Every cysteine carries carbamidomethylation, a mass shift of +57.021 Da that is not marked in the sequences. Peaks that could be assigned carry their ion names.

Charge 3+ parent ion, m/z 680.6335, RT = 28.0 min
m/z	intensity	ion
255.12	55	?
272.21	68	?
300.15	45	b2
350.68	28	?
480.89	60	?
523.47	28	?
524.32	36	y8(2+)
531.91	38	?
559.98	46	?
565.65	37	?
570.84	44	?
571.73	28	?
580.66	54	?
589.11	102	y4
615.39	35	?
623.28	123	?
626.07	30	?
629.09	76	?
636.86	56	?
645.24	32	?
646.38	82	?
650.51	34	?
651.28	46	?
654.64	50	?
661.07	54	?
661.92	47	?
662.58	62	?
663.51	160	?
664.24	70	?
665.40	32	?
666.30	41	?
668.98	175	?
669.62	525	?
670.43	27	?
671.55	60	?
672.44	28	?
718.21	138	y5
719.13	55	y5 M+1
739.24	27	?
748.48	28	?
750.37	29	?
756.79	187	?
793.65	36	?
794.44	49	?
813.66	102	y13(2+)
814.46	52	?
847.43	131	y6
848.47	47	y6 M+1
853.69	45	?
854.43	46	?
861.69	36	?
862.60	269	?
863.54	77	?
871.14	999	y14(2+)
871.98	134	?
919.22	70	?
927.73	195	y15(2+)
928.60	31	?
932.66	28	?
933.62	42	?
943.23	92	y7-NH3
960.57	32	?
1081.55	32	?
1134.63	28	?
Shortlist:
1) WLNDNQEASLEEYNHR with a sodium ion in place of a proton (+21.982 Da); the site is not settled: fairly confident

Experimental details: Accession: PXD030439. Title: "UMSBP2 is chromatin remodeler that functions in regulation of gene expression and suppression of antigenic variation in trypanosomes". This sample is of Trypanosoma brucei origin. Conditions of this sample: material: cell lysate; treatment: affinity pull-down with TbUMSBP2 bait; extract: high-salt eluate, SDS-PAGE gel band, tryptic digest. Proteolytic enzyme: trypsin. Instrument and fragmentation method: LTQ Orbitrap, CID. Expect fragment mass errors of up to 0.5 m/z.